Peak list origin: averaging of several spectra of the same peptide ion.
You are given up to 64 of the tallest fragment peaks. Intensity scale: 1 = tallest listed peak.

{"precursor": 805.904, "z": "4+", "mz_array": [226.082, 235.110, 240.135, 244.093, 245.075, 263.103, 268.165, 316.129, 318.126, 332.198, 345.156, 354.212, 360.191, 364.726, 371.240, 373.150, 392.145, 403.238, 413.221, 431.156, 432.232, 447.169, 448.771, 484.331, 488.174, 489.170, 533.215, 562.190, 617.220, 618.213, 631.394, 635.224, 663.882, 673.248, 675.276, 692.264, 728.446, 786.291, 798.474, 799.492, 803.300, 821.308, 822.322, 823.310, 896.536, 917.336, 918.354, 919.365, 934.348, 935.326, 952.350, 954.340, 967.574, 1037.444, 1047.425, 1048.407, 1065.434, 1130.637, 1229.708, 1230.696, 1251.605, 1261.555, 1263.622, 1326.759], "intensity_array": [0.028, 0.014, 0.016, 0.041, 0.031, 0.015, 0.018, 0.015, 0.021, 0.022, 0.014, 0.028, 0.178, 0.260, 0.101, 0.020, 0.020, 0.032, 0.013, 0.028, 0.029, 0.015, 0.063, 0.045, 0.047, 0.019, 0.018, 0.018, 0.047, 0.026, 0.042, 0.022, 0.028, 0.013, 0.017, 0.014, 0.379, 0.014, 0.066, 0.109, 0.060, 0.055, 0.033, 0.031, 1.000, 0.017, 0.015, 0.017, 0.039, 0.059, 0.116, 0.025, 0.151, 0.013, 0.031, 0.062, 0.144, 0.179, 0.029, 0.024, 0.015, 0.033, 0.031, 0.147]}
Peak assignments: y3 (371.240); y5 (631.394); y6 (728.446); y6²⁺ (364.726); y8 (896.536); y8²⁺ (448.771); y9 (967.574); y10 (1130.637); y11 (1229.708); y12 (1326.759); y12²⁺ (663.882); y3-NH3 (354.212); int EN-H2O (226.082); int YA (235.110); int APA (240.135); int EN (244.093); int DE (245.075); int FD (263.103); int EW (316.129); int WM (318.126); int PVY (360.191); int FDE (392.145); int PAPF (413.221); int DEW (431.156); int EWM (447.169); int DEWM (562.190); y11+i (1230.696)
ID: M(ox)SQPITRENFDEWMIPVYAPAPFIPVR
Confidence in the match: tentative
Alternatives: MSQPITRENFDEWM(ox)IPVYAPAPFIPVR - doubtful; MSQPITRENFDEW(ox)MIPVYAPAPFIPVR - doubtful
Source protein: Succinylornithine transaminase (astC, P77581); Residues: 1-27

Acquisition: The analysed material came from Escherichia coli. Fragmentation | HCD.